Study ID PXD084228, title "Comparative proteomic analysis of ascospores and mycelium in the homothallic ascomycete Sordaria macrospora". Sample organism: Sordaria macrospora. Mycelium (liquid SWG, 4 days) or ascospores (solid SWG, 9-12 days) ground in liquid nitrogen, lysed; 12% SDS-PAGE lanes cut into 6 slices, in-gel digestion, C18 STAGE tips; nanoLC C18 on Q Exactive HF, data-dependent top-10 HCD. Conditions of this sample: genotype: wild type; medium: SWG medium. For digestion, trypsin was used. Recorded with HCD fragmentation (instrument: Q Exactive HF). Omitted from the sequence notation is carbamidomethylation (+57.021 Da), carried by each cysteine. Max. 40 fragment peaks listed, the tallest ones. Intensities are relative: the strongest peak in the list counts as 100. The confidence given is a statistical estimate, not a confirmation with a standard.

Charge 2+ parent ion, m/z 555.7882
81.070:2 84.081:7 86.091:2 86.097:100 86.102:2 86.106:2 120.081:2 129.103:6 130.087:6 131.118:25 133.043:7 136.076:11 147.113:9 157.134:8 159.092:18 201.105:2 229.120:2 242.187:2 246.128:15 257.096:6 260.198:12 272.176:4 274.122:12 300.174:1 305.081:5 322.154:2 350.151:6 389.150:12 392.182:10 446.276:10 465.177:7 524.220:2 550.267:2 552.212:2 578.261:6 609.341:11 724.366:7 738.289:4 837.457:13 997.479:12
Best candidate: ICLDYWLK (99%)
Molecular formula: C53H79N11O13S | Theoretical neutral mass: 1109.5580 Da | Intensity explained: 82% | Cleavages seen: 7 of 7 | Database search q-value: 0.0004 | Protein match: Importin N-terminal domain-containing protein (SMACR_02502, A0A8S8ZG42) | Protein positions: 354-361 | Protein's organism: Sordaria macrospora | Precursor neutral mass: 1109.562 Da | Residues whose order the peaks leave open: none
Annotation: 147.113 -> y1 | 260.198 -> y2 | 446.276 -> y3 | 609.341 -> y4 | 724.366 -> y5 | 837.457 -> y6 | 997.479 -> y7 | 274.122 -> b2 | 129.103 -> y1-H2O | 130.087 -> y1-NH3 | 242.187 -> y2-H2O | 246.128 -> a2 | 229.120 -> int(LD) | 322.154 -> int(YW-CO) | 350.151 -> int(YW) | 389.150 -> int(CLD) | 392.182 -> int(LDY) | 465.177 -> int(DYW) | 552.212 -> int(CLDY) | 578.261 -> int(LDYW) | 84.081 -> K-NH3 immonium | 86.097 -> L/I immonium | 133.043 -> C(cam) immonium | 136.076 -> Y immonium | 159.092 -> W immonium